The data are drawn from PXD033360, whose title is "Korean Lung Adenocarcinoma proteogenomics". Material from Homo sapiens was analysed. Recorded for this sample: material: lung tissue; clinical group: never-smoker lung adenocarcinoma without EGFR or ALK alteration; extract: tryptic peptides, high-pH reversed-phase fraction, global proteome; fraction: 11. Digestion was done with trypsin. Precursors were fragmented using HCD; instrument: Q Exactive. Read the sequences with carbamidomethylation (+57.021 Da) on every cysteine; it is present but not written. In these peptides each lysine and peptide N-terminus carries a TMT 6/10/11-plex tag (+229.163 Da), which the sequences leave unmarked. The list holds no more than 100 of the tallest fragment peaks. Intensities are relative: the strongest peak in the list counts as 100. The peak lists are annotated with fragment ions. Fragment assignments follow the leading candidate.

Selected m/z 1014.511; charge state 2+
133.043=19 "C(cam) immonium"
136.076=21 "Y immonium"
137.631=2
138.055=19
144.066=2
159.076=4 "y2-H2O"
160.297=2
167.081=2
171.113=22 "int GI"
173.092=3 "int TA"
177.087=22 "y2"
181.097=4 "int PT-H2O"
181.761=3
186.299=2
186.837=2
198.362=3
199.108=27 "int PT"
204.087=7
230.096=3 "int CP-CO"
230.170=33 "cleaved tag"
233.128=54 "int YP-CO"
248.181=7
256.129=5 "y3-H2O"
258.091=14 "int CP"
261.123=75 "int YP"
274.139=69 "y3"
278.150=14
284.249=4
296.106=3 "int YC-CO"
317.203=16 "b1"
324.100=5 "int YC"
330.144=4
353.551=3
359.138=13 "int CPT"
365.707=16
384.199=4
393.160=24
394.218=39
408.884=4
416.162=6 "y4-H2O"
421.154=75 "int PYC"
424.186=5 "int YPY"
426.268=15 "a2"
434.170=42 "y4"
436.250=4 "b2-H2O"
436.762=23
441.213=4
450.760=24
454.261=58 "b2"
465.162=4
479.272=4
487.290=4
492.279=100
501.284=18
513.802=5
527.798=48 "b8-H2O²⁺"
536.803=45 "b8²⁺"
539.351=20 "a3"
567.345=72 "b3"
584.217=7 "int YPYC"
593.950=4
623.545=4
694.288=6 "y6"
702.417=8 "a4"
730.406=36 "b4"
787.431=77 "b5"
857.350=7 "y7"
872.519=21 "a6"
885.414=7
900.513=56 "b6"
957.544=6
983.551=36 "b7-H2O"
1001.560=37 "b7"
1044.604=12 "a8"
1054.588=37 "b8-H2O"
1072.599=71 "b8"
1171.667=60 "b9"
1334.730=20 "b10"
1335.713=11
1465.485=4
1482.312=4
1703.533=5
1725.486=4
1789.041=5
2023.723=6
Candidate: SHLYGITAVYPYCPTG, 0.99
Calculated monoisotopic mass: 2027.0025 Da; Share of listed intensity explained: 76%; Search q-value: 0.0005; Protein: Nidogen-2 (NID2, Q14112); Protein positions: 1358-1373; Taxon: Homo sapiens; Precursor neutral mass: 2027.007 Da; Cleavage: one end was not made by the enzyme